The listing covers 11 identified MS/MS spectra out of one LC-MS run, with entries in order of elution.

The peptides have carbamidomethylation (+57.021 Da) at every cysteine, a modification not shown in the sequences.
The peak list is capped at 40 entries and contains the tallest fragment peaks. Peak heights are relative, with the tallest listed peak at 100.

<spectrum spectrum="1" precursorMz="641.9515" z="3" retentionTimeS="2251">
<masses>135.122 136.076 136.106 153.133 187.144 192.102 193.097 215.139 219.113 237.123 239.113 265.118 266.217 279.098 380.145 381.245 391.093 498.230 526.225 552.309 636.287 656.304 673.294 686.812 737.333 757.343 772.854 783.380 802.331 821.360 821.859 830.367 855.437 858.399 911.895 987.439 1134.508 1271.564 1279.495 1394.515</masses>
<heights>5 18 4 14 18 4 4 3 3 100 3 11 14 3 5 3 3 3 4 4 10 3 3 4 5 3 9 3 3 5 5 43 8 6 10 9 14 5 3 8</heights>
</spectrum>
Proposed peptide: TYDATTHFETTCDDIK[Label:13C(6)], probability 0.99
Monoisotopic mass: 1922.8300 Da
Explained intensity: 82%
Neutral mass: 1922.833 Da
Peaks accounted for: 135.12 (y1-H2O), 136.08 (immonium Y), 136.11 (y1-NH3), 153.13 (y1), 237.12 (a2), 239.11 (internal TH), 265.12 (b2), 266.22 (y2), 279.10 (internal YD), 380.15 (b3), 381.25 (y3), 391.09 (internal CDD), 636.29 (y10++), 656.30 (y5), 686.81 (y11++), 737.33 (y12++), 757.34 (y6), 772.85 (y13++), 821.36 (y14-H2O++), 821.86 (y14-NH3++), 830.37 (y14++), 858.40 (y7), 911.90 (y15++), 987.44 (y8), 1134.51 (y9), 1271.56 (y10)

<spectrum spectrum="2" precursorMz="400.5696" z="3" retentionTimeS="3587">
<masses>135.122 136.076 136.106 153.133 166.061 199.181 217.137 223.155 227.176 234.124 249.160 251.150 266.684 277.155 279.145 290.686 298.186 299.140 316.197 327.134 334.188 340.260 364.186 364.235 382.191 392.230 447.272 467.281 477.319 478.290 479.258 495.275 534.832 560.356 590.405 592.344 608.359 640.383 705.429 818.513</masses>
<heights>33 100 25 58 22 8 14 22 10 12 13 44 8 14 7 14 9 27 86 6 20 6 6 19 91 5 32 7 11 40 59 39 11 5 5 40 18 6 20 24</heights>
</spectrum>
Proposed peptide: MIHILLYYK[Label:13C(6)], probability 0.99
Monoisotopic mass: 1198.6880 Da
Explained intensity: 86%
Neutral mass: 1198.687 Da
Peaks accounted for: 135.12 (y1-H2O), 136.08 (immonium Y), 136.11 (y1-NH3), 153.13 (y1), 199.18 (internal IL-CO), 217.14 (a2), 223.16 (internal IH-CO), 227.18 (internal IL), 249.16 (internal LY-CO), 251.15 (internal IH), 277.16 (internal LY), 298.19 (y2-H2O), 299.14 (internal YY-CO), 316.20 (y2), 327.13 (internal YY), 340.26 (internal ILL), 364.24 (internal IHI), 382.19 (b3), 467.28 (a4), 477.32 (internal IHIL), 478.29 (y7++), 479.26 (y3), 495.28 (b4), 534.83 (y8++), 592.34 (y4), 608.36 (b5), 705.43 (y5), 818.51 (y6)

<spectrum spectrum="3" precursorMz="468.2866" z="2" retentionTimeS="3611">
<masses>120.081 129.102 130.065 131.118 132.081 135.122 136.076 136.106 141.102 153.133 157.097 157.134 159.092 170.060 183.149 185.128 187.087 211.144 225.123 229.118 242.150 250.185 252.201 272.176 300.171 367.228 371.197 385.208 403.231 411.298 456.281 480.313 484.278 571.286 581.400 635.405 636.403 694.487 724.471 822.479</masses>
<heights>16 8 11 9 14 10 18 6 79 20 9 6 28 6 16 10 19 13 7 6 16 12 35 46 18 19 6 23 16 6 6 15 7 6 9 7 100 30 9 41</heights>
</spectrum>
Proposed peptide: LWGVIDVK[Label:13C(6)], probability 0.99
Monoisotopic mass: 934.5583 Da
Explained intensity: 54%
Neutral mass: 934.559 Da
Peaks accounted for: 129.10 (internal GV-CO), 135.12 (y1-H2O), 136.11 (y1-NH3), 153.13 (y1), 157.10 (internal GV), 159.09 (immonium W), 229.12 (internal ID), 252.20 (y2), 272.18 (a2), 300.17 (b2), 367.23 (y3), 385.21 (internal GVID), 403.23 (y7-NH3++), 480.31 (y4), 636.40 (y6), 822.48 (y7)

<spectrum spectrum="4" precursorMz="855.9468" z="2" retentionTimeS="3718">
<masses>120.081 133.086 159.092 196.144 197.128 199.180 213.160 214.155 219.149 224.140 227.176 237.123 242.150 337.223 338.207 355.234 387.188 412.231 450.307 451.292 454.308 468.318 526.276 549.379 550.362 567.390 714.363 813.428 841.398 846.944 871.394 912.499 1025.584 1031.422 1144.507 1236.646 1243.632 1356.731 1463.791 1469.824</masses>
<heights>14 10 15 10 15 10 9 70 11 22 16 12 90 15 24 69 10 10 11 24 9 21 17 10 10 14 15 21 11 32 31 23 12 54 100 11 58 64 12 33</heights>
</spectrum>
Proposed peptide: QLILVLCSEENMQK[Label:13C(6)], probability 0.99
Monoisotopic mass: 1709.8788 Da
Explained intensity: 64%
Neutral mass: 1709.879 Da
Peaks accounted for: 199.18 (internal LI-CO), 213.16 (internal LV), 214.16 (a2), 224.14 (b2-H2O), 227.18 (internal LI), 242.15 (b2), 337.22 (b3-H2O), 338.21 (b3-NH3), 355.23 (b3), 412.23 (y3), 450.31 (b4-H2O), 451.29 (b4-NH3), 468.32 (b4), 526.28 (y4), 549.38 (b5-H2O), 550.36 (b5-NH3), 567.39 (b5), 846.94 (precursor-H2O++), 871.39 (y7), 1031.42 (y8), 1144.51 (y9)

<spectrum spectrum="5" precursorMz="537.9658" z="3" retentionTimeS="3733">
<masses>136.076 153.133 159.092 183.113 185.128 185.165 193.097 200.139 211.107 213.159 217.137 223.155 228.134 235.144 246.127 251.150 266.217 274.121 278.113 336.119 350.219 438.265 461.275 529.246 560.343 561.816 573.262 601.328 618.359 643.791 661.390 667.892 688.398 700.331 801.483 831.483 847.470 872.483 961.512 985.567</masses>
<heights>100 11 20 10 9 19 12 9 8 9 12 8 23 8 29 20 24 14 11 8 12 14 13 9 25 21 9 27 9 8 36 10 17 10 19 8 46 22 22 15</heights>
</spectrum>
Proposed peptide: GGYVLHIGTIYGDLK[Label:13C(6)], probability 0.99
Monoisotopic mass: 1610.8764 Da
Explained intensity: 40%
Neutral mass: 1610.876 Da
Peaks accounted for: 136.08 (immonium Y), 153.13 (y1), 266.22 (y2), 278.11 (b3), 336.12 (internal YGD), 350.22 (internal VLH), 438.27 (y4), 561.82 (y10++), 601.33 (y5), 618.36 (y11++), 667.89 (y12++), 872.48 (y8), 985.57 (y9)

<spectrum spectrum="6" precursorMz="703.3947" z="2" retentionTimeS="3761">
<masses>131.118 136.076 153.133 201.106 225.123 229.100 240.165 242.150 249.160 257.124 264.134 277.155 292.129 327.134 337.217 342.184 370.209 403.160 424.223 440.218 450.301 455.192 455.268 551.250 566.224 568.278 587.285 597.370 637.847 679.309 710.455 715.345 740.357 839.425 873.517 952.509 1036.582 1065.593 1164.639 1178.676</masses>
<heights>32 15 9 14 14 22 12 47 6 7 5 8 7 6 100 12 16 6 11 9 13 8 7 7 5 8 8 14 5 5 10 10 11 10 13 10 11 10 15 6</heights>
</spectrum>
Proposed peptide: LQQYYIFIPSK[Label:13C(6)], probability 0.99
Monoisotopic mass: 1404.7749 Da
Explained intensity: 70%
Neutral mass: 1404.775 Da
Peaks accounted for: 136.08 (immonium Y), 153.13 (y1), 225.12 (b2-NH3), 240.17 (y2), 242.15 (b2), 249.16 (internal YI-CO), 257.12 (internal QQ), 264.13 (internal QY-CO), 277.16 (internal YI), 292.13 (internal QY), 327.13 (internal YY), 337.22 (y3), 370.21 (b3), 424.22 (internal YIF), 440.22 (internal YYI), 450.30 (y4), 455.19 (internal QYY), 568.28 (internal QYYI), 587.29 (internal YYIF), 597.37 (y5), 637.85 (y10-H2O++), 679.31 (b5-NH3), 710.46 (y6), 873.52 (y7), 1036.58 (y8), 1164.64 (y9)

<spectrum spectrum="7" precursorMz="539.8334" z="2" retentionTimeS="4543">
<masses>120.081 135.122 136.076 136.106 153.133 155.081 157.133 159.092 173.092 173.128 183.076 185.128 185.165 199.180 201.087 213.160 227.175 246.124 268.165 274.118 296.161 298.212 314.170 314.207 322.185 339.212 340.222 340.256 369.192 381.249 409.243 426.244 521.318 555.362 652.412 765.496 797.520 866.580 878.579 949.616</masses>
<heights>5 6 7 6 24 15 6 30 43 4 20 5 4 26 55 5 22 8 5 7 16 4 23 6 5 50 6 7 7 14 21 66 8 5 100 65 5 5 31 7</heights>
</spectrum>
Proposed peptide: EALLLLSWK[Label:13C(6)], probability 0.99
Monoisotopic mass: 1077.6530 Da
Explained intensity: 88%
Neutral mass: 1077.652 Da
Peaks accounted for: 135.12 (y1-H2O), 136.11 (y1-NH3), 153.13 (y1), 157.13 (internal AL-CO), 159.09 (immonium W), 173.09 (a2), 183.08 (b2-H2O), 185.13 (internal AL), 199.18 (internal LL-CO), 201.09 (b2), 227.18 (internal LL), 246.12 (internal SW-CO), 274.12 (internal SW), 296.16 (b3-H2O), 298.21 (internal ALL), 314.17 (b3), 314.21 (internal LLS), 322.19 (y2-NH3), 339.21 (y2), 340.26 (internal LLL), 409.24 (b4-H2O), 426.24 (y3), 521.32 (y4-H2O), 652.41 (y5), 765.50 (y6), 878.58 (y7), 949.62 (y8)

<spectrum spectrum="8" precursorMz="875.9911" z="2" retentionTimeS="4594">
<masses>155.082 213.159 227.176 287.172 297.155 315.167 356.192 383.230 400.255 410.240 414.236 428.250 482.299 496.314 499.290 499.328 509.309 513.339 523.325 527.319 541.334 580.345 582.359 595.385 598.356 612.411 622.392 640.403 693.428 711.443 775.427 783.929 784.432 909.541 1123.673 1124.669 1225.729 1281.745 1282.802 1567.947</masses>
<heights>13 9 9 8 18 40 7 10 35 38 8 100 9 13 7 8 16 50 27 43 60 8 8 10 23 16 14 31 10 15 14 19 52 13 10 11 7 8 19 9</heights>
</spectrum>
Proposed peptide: ALPGMGTTIDVILINGR[Label:13C(6)15N(4)], probability 0.90
Monoisotopic mass: 1749.9687 Da
Explained intensity: 9%
Neutral mass: 1749.968 Da
Peaks accounted for: 356.19 (y3), 582.36 (y5), 783.93 (y15++), 909.54 (y8), 1123.67 (y10), 1124.67 (y10 M+1), 1281.75 (y12)

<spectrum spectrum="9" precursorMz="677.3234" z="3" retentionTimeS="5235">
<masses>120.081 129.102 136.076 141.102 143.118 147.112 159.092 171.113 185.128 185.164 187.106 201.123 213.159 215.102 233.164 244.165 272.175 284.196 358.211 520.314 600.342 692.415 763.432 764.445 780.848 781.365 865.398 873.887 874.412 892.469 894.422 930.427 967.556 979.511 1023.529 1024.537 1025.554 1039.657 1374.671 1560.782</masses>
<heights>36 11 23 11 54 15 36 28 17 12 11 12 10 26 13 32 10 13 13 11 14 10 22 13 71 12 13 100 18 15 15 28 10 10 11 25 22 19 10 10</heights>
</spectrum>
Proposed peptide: GIIWGEDTLMEYLENPK and a sodium ion in place of a proton (+21.982 Da), position not fixed by the fragments, probability 0.90
Neutral mass: 2028.948 Da
Peaks accounted for: 129.10 (y1-H2O), 136.08 (immonium Y), 143.12 (a2), 147.11 (y1), 159.09 (immonium W), 171.11 (b2), 244.17 (y2), 284.20 (b3), 358.21 (y3), 600.34 (y5), 780.85 (y13++), 873.89 (y14++), 874.41 (y7-H2O), 930.43 (y15++)

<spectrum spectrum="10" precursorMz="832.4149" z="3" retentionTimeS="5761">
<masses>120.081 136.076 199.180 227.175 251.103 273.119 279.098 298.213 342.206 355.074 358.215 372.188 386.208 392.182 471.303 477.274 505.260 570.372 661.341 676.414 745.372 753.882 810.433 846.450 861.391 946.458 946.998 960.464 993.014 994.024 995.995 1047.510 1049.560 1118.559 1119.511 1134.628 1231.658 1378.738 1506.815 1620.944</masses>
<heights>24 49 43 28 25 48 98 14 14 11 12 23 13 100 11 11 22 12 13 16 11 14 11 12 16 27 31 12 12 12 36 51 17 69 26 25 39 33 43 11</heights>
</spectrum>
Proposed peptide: YDLLVSNAIQFLASVCERPHY, probability 0.90
Monoisotopic mass: 2494.2315 Da
Explained intensity: 57%
Neutral mass: 2494.223 Da
Termini: one end was not made by the enzyme
Peaks accounted for: 120.08 (immonium F), 136.08 (immonium Y), 199.18 (internal LL-CO), 227.18 (internal LL), 251.10 (a2), 273.12 (internal SNA), 279.10 (b2), 342.21 (internal DLL), 372.19 (internal VSNA), 386.21 (internal SNAI), 392.18 (b3), 477.27 (a4), 505.26 (b4), 745.37 (y12-NH3++), 753.88 (y12++), 810.43 (y13++), 861.39 (y6), 946.46 (y16++), 960.46 (y7), 996.00 (y17++)

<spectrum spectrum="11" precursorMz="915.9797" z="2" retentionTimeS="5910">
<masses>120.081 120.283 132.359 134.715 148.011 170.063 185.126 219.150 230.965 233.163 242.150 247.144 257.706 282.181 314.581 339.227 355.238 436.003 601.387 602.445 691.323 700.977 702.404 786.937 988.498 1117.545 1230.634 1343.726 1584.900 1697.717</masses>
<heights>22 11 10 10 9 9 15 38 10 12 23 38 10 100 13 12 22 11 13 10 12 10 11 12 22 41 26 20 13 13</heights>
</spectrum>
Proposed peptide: FVLQLLELFDSEDPR[Label:13C(6)15N(4)], probability 0.90
Monoisotopic mass: 1829.9439 Da
Explained intensity: 64%
Neutral mass: 1829.945 Da
Peaks accounted for: 120.08 (immonium F), 185.13 (y1), 219.15 (a2), 247.14 (b2), 282.18 (y2), 355.24 (internal LQL), 601.39 (b5), 988.50 (y8), 1117.55 (y9), 1230.63 (y10), 1343.73 (y11), 1584.90 (y13)

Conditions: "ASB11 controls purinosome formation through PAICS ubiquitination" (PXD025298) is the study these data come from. Source organism: Homo sapiens. The sample: material: kidney cells; treatment: proteasome inhibitor MG132; dose: 1 mM; time: 16 hours; medium: SILAC DMEM with 10% dialyzed fetal bovine serum; extract: K-ε-GG ubiquitin remnant peptide enrichment; method: SILAC (heavy Arg10/Lys6 vs light), Orbitrap Elite; silac mix: ASB11 overexpression (heavy) vs empty vector (light). Digestion enzyme: trypsin. Method used for fragmentation: HCD.